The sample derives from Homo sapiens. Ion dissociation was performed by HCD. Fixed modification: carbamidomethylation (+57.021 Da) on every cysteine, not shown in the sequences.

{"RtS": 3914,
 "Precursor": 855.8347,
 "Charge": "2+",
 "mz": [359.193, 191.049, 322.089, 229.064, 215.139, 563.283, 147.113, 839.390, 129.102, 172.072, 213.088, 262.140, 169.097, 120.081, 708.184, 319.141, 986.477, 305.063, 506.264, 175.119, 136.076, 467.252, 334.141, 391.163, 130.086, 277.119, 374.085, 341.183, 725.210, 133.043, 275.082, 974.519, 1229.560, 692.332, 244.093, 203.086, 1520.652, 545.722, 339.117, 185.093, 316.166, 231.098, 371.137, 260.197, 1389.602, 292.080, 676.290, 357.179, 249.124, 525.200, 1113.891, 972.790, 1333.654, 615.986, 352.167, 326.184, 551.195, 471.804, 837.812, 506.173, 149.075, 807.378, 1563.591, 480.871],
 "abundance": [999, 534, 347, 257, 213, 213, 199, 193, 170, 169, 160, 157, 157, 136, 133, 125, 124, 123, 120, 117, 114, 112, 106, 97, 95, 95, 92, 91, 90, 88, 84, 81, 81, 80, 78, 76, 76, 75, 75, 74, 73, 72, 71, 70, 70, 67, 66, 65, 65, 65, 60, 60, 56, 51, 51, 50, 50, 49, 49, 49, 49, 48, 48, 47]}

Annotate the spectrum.
imm. F = 120.081; y1-H2O = 129.102; y1-NH3 = 130.086; imm. C(cam) = 133.043; y1 = 147.113; PD-CO internal = 185.093; b1 = 191.049; PD internal = 213.088; NE internal = 244.093; EF-CO internal = 249.124; y2 = 262.140; CN internal = 275.082; EF internal = 277.119; MC internal = 292.080; b2 = 322.089; FEG internal = 334.141; y3-H2O = 341.183; y3 = 359.193; NEF internal = 391.163; y4 = 506.264; CNEF internal = 551.195; y5 = 563.283; y6 = 692.332; b5-NH3 = 708.184; b5 = 725.210; y7 = 839.390; y8 = 986.477; y10 = 1229.560; y11 = 1389.602

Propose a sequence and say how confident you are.
#1 (carb)-M(ox)MCNEFFEGFPDK | 90%
#2 (carb)-MM(ox)CNEFFEGFPDK | 5%
Positional isomers that this scan does not fully resolve.